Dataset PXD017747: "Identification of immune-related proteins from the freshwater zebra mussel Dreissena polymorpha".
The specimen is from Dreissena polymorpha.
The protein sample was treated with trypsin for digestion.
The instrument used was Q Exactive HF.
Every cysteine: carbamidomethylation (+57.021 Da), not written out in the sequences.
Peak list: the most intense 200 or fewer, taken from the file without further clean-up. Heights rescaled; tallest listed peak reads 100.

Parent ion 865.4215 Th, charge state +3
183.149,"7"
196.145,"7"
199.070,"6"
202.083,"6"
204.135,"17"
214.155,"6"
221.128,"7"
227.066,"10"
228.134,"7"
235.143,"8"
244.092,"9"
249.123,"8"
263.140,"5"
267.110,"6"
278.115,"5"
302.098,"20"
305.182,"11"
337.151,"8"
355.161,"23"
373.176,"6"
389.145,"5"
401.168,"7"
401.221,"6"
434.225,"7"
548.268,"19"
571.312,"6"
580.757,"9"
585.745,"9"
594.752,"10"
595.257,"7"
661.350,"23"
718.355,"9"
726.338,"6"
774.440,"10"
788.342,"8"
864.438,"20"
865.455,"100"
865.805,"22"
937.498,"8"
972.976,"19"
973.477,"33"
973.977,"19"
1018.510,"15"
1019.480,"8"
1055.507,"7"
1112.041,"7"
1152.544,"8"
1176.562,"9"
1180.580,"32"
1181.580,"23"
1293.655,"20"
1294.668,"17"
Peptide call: EDGVFMKDEHLLNEYILNETGK
Match probability: 0.99
Mods: none
Mass error: +2.2 ppm
Explained intensity: 39%
Bond coverage: 12 of 21
Precursor neutral mass: 2593.243 Da
Ions assigned: 204.14 (y2 +GK), 305.18 (y3 +T), 434.23 (y4 +E), 548.27 (y5 +N), 661.35 (y6 +L), 774.44 (y7 +I), 937.50 (y8 +Y), 1180.58 (y10 +NE), 1293.66 (y11 +L), 302.10 (b3 +EDG), 401.17 (b4 +V), 594.75 (b10++), 227.07 (b2-H2O), 585.75 (b10-H2O++), 228.13 (internal LN), 244.09 (internal NE), 267.11 (internal EH), 595.26 (b10++ iso1), 1181.58 (y10 iso1), 1294.67 (y11 iso1)